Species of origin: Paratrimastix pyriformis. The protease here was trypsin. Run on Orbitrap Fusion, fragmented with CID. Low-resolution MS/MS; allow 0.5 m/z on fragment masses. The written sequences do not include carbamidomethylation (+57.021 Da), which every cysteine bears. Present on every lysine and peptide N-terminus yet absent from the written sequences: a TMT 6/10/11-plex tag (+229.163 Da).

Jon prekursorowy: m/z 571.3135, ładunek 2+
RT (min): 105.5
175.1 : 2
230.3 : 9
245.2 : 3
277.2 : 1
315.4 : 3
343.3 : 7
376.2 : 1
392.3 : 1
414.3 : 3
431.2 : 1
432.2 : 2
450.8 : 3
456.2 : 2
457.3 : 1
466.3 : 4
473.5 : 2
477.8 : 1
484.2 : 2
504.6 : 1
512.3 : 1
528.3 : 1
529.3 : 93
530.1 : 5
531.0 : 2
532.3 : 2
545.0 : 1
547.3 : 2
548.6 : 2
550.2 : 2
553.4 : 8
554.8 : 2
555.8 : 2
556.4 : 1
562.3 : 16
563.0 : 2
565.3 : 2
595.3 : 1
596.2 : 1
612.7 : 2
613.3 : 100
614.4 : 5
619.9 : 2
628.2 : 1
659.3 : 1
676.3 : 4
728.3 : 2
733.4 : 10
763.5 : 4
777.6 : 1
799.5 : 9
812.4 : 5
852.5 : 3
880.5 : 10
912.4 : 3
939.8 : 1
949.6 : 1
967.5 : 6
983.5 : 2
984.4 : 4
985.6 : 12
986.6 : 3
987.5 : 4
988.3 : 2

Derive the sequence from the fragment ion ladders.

The precursor has m/z 571.3135 and charge 2+, which gives a neutral mass of 1140.612 Da.

We read the y series from the C-terminus, starting from water plus a proton (19.018):
y? 466.3: +447.3 = residues not identified by this step
y? 613.3: +147.0 = F
y? 728.3: +115.0 = D
y? 799.5: +71.2 = A
From the final y ion to the whole peptide (MH+): 342.1 = L/I with the terminal +229.16

Here is the b series, read from the N-terminus and starting from a proton (1.007):
b1 343.3: +342.3 = L/I with the terminal +229.16
b2 414.3: +71.0 = A
b3 529.3: +115.0 = D
b4 676.3: +147.0 = F
b5 733.4: +57.1 = G
b6 880.5: +147.1 = F
b7 967.5: +87.0 = S
MH+ minus water minus the last b ion: 156.1 = R

The match is the peptide LADFGFSR. Its calculated mass is 1140.613 Da. The masses do not tell L from I, so that choice is not read from the ladders.

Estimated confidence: 99%
Identified fragments:
y_4+ 466.3
y_5+ 613.3
y_6+ 728.3
y_7+ 799.5
b_1+ 343.3
b_2+ 414.3
b_3+ 529.3
b_4+ 676.3
b_5+ 733.4
b_6+ 880.5
b_7+ 967.5
y_2-NH3+ 245.2
a_1+ 315.4
a_6+ 852.5
precursor-H2O++ 562.3
b_3+ M+1 530.1
y_5+ M+1 614.4